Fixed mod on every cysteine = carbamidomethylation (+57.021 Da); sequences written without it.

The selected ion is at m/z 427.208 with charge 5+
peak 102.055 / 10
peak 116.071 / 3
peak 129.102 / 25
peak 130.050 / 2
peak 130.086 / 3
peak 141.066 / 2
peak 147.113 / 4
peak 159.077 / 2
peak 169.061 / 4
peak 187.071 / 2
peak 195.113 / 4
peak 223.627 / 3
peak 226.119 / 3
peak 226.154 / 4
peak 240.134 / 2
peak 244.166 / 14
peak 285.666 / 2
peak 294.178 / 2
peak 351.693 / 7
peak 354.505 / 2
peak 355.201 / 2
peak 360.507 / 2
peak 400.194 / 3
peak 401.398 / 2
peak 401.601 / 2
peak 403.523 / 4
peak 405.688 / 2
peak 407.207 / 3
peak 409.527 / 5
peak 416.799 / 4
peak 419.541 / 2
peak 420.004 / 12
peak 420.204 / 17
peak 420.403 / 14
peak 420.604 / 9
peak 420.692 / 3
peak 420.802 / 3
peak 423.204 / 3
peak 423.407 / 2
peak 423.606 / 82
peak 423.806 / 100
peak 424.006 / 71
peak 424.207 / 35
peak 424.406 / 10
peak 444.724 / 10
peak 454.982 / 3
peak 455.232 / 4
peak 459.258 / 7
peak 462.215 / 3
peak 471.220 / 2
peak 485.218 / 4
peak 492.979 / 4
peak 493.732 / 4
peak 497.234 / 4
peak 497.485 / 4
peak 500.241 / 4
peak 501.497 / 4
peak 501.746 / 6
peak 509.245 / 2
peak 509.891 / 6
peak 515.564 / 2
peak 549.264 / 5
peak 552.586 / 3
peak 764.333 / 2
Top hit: EGEKREEEKEGEDKSQPK
Posterior probability: 90%
Not ruled out: none
Matched intensity: 74%
Bond coverage: 9 of 17
Protein match: Protein phosphatase 1 regulatory subunit 12A (PPP1R12A, O14974)
Residues: 821-838
Taxon: Homo sapiens
What each peak is:
peak 102.055 / 10 "a1"
peak 116.071 / 3 "unknown"
peak 129.102 / 25 "y1-H2O"
peak 130.050 / 2 "unknown"
peak 130.086 / 3 "y1-NH3"
peak 141.066 / 2 "unknown"
peak 147.113 / 4 "y1"
peak 159.077 / 2 "a2"
peak 169.061 / 4 "b2-H2O"
peak 187.071 / 2 "b2"
peak 195.113 / 4 "unknown"
peak 223.627 / 3 "unknown"
peak 226.119 / 3 "int(QP)"
peak 226.154 / 4 "y2-H2O"
peak 240.134 / 2 "unknown"
peak 244.166 / 14 "y2"
peak 285.666 / 2 "y5-NH3++"
peak 294.178 / 2 "y5++"
peak 351.693 / 7 "y6++"
peak 354.505 / 2 "unknown"
peak 355.201 / 2 "y3-NH3"
peak 360.507 / 2 "unknown"
peak 400.194 / 3 "unknown"
peak 401.398 / 2 "y17^5"
peak 401.601 / 2 "y17^5 M+1"
peak 403.523 / 4 "unknown"
peak 405.688 / 2 "unknown"
peak 407.207 / 3 "y7-H2O++"
peak 409.527 / 5 "unknown"
peak 416.799 / 4 "unknown"
peak 419.541 / 2 "unknown"
peak 420.004 / 12 "unknown"
peak 420.204 / 17 "unknown"
peak 420.403 / 14 "unknown"
peak 420.604 / 9 "unknown"
peak 420.692 / 3 "b7-H2O++"
peak 420.802 / 3 "unknown"
peak 423.204 / 3 "unknown"
peak 423.407 / 2 "unknown"
peak 423.606 / 82 "prec-H2O^5"
peak 423.806 / 100 "prec-NH3^5"
peak 424.006 / 71 "prec-NH3^5 M+1"
peak 424.207 / 35 "prec-NH3^5 M+2"
peak 424.406 / 10 "prec-NH3^5 M+3"
peak 444.724 / 10 "y8++"
peak 454.982 / 3 "unknown"
peak 455.232 / 4 "unknown"
peak 459.258 / 7 "y4"
peak 462.215 / 3 "unknown"
peak 471.220 / 2 "unknown"
peak 485.218 / 4 "b8-H2O++"
peak 492.979 / 4 "unknown"
peak 493.732 / 4 "unknown"
peak 497.234 / 4 "unknown"
peak 497.485 / 4 "unknown"
peak 500.241 / 4 "y9-H2O++"
peak 501.497 / 4 "unknown"
peak 501.746 / 6 "unknown"
peak 509.245 / 2 "y9++"
peak 509.891 / 6 "unknown"
peak 515.564 / 2 "unknown"
peak 549.264 / 5 "b9-H2O++"
peak 552.586 / 3 "unknown"
peak 764.333 / 2 "b13-H2O++"

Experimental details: The sample was taken from Homo sapiens. The study screens for substrates of the prolyl hydroxylase PHD3 and the asparaginyl hydroxylase FIH in HEK293T cells, using DMOG to trap enzyme-substrate complexes. V5-tagged hydroxylases or an empty vector were overexpressed, with or without DMOG, then immunoprecipitated and analysed by label-free quantitative interaction proteomics. Conditions of this sample: strain: HEK293T; medium: DMEM with 10% fetal calf serum and 2 mM glutamine; method: Q Exactive, HCD, label-free. The sample was digested using trypsin. Fragmented by HCD.